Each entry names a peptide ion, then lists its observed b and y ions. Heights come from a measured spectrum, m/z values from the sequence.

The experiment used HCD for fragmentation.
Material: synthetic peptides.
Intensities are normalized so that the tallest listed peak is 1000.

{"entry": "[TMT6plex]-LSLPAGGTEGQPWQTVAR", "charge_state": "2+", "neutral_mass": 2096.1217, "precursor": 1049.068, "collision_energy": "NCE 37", "data": [[175.119,100,"y1"],[246.156,40,"y2"],[343.254,390,"b1"],[345.224,30,"y3"],[430.286,1000,"b2"],[446.272,50,"y4"],[543.370,520,"b3"],[574.331,30,"y5"],[640.423,40,"b4"],[711.460,80,"b5"],[760.410,20,"y6"],[768.482,40,"b6"],[777.887,10,"y15++"],[825.503,30,"b7"],[857.463,190,"y7"],[926.551,10,"b8"],[985.521,30,"y8"],[1042.543,130,"y9"],[1055.593,40,"b9"],[1112.615,20,"b10"],[1171.585,20,"y10"],[1240.673,100,"b11"],[1272.633,10,"y11"],[1329.655,20,"y12"],[1386.676,50,"y13"],[1457.713,20,"y14"],[1554.766,220,"y15"],[1667.850,20,"y16"],[1754.882,30,"y17"]]}

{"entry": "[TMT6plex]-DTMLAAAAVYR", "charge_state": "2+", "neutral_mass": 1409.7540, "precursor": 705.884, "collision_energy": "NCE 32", "data": [[175.119,1000,"y1"],[338.182,120,"y2"],[345.197,680,"b1"],[446.245,290,"b2"],[508.288,80,"y4"],[577.285,400,"b3"],[579.325,130,"y5"],[650.362,230,"y6"],[690.369,510,"b4"],[721.399,480,"y7"],[761.406,550,"b5"],[832.444,510,"b6"],[834.483,340,"y8"],[903.481,460,"b7"],[965.524,360,"y9"],[974.518,900,"b8"],[1066.571,740,"y10"],[1073.586,470,"b9"],[1236.650,230,"b10"]]}

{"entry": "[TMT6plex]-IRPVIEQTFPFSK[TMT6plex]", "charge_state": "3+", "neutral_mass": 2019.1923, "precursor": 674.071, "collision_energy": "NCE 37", "data": [[343.254,20,"b1"],[348.242,30,"b4++"],[354.218,200,"y4++"],[376.276,140,"y1"],[404.784,20,"b5++"],[427.752,30,"y5++"],[463.308,430,"y2"],[469.305,210,"b6++"],[499.355,30,"b2"],[533.335,370,"b7++"],[583.858,400,"b8++"],[610.376,370,"y3"],[657.393,160,"b9++"],[695.477,20,"b4"],[705.919,20,"b10++"],[707.429,1000,"y4"],[779.453,10,"b11++"],[808.561,30,"b5"],[854.497,120,"y5"],[937.603,100,"b6"],[955.545,40,"y6"],[1065.662,50,"b7"],[1083.604,20,"y7"],[1166.709,100,"b8"],[1313.778,70,"b9"]]}

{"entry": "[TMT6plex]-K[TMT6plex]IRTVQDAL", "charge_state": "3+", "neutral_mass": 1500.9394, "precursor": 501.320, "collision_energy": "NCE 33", "data": [[132.102,263,"y1"],[203.139,105,"y2"],[528.868,79,"b5++"],[592.898,132,"b6++"],[650.411,1000,"b7++"],[685.930,474,"b8++"]]}

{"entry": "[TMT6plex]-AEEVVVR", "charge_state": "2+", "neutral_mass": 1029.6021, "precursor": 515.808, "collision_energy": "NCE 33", "data": [[175.119,1000,"y1"],[301.207,110,"b1"],[373.256,30,"y3"],[430.250,110,"b2"],[472.324,200,"y4"],[559.292,370,"b3"],[601.367,80,"y5"],[658.361,730,"b4"],[730.409,140,"y6"],[757.429,830,"b5"],[856.498,350,"b6"]]}

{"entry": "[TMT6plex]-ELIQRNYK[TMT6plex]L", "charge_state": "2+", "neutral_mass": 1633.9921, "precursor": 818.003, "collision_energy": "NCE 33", "data": [[359.213,451,"b1"],[472.297,373,"b2"],[489.360,196,"y2"],[492.295,59,"b6++"],[582.359,98,"y7++"],[585.381,255,"b3"],[638.901,1000,"y8++"],[652.423,157,"y3"],[713.440,98,"b4"],[752.456,902,"b8++"],[766.466,255,"y4"],[869.541,177,"b5"],[922.567,98,"y5"],[983.584,98,"b6"],[1163.710,118,"y7"],[1276.794,137,"y8"]]}

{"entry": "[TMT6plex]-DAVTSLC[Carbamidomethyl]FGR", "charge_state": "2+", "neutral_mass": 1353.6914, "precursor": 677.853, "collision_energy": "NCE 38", "data": [[175.119,420,"y1"],[232.140,90,"y2"],[345.197,1000,"b1"],[379.209,120,"y3"],[416.234,480,"b2"],[515.303,380,"b3"],[539.240,110,"y4"],[616.350,280,"b4"],[652.324,80,"y5"],[703.382,460,"b5"],[816.466,260,"b6"],[840.403,260,"y7"],[939.472,150,"y8"],[976.497,160,"b7"],[1010.509,620,"y9"],[1123.566,40,"b8"],[1180.587,90,"b9"]]}

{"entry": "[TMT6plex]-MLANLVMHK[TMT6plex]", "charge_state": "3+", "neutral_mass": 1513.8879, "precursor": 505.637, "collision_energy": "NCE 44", "data": [[257.171,260,"y2++"],[322.691,30,"y3++"],[361.211,190,"b1"],[376.276,580,"y1"],[474.295,290,"b2"],[513.335,380,"y2"],[545.332,430,"b3"],[644.375,250,"y3"],[659.375,1000,"b4"],[743.444,50,"y4"],[772.459,250,"b5"],[871.527,50,"b6"]]}